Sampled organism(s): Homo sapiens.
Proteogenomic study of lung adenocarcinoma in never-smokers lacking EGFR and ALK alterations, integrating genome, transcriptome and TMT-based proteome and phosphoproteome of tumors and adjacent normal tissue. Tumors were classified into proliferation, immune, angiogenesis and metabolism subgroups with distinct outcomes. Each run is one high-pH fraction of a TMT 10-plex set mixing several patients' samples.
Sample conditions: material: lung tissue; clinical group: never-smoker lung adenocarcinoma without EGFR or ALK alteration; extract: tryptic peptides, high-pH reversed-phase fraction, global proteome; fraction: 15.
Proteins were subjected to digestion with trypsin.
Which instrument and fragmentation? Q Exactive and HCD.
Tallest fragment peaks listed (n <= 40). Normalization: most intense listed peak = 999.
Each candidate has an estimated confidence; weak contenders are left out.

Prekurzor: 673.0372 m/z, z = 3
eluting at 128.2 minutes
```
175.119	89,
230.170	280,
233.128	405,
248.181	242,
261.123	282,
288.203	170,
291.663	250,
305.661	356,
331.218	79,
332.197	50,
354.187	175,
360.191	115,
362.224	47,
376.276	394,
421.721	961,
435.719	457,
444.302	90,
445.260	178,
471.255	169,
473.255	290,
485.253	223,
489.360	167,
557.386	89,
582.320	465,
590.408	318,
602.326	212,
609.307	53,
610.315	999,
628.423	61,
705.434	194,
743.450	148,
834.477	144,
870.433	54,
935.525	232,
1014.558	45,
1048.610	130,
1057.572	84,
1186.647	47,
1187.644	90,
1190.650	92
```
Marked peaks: 376.28: y1, 489.36: y2, 590.41: y3, 705.43: y4, 834.48: y5, 935.53: y6, 1048.61: y7, 473.26: b2, 610.32: b3, 305.66: b3(2+), 354.19: b4(2+), 870.43: b5, 435.72: b5(2+), 485.25: b6(2+), 445.26: a2, 582.32: a3, 233.13: internal PY-28, 261.12: internal PY, 360.19: internal PYV, 230.17: cleaved tag
Possible sequences:
1. [TMT6plex]-S[Formyl]QHPYVLTEDTLK[TMT6plex], 85%
2. another sequence or form, 15%
Mods: a TMT 6/10/11-plex tag on the N-terminus, formylation on S1 and a TMT 6/10/11-plex tag on K13 | Theoretical neutral mass: 2016.0934 Da | Protein: Collagen alpha-3(VI) chain (COL6A3, P12111) | Species: Homo sapiens | Precursor neutral mass: 2016.090 Da